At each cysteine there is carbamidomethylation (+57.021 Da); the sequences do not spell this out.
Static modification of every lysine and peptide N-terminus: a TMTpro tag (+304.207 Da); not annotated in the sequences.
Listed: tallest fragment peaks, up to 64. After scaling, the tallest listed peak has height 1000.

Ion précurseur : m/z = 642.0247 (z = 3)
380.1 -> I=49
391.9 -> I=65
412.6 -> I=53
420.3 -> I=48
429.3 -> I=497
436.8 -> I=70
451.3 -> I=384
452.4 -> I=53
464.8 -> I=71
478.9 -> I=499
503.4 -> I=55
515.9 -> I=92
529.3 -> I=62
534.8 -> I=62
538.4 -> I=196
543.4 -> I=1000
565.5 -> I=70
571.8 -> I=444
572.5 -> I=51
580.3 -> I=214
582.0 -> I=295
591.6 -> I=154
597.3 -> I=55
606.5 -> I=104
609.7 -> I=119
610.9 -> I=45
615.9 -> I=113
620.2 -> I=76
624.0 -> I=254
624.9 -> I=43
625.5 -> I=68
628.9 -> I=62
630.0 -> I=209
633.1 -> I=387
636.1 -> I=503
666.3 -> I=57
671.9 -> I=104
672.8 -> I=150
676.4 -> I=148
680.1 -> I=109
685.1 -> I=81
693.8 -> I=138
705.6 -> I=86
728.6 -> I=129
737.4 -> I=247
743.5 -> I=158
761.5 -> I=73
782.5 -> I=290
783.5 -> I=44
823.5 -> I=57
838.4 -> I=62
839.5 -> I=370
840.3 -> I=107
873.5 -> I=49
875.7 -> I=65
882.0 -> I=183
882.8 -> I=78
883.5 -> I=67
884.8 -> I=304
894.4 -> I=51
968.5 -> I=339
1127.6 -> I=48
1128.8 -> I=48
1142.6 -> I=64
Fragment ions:
- 451.3: y1
- 538.4: y2
- 782.5: y4
- 839.5: y5
- 968.5: y6
- 591.6: y8++
- 606.5: b3
- 743.5: b4
- 429.3: b5++
- 478.9: b6++
- 543.4: b7++
- 1142.6: b8
- 571.8: b8++
- 693.8: b10++
- 737.4: b11++
- 685.1: b10-H2O++
- 636.1: precursor-H2O+++
- 452.4: y1 M+1
- 783.5: y4 M+1
- 840.3: y5 M+1
Assignment: MIGHNVEGPFSK
Estimated probability: 99%
Modified residues: only the fixed ones; Molecular formula: C74[13C]14H140N18[15N]4O23S; Precursor error: -0.6 ppm; Bonds covered: 8 of 11; Source protein: BLOC-2 complex member HPS3 (HPS3, Q969F9); Protein positions: 108-119; Neutral mass: 1923.052 Da; Stretches of unproven order: M1-G3, P9-F10

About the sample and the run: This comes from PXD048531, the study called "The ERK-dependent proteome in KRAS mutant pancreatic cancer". The sample material stems from Homo sapiens. Experimental condition: material: cultured cells; health: pancreatic ductal adenocarcinoma (KRAS mutant); extract: total peptides (global proteome); multiplexed conditions: SCH772984 1 uM vs vehicle (DMSO), 1 h and 24 h; fraction: 16. Enzyme used for proteolysis: trypsin. Spectra were acquired by CID fragmentation; the instrument was Orbitrap Fusion Lumos. Fragments were measured at unit resolution, so match them within 0.5 m/z.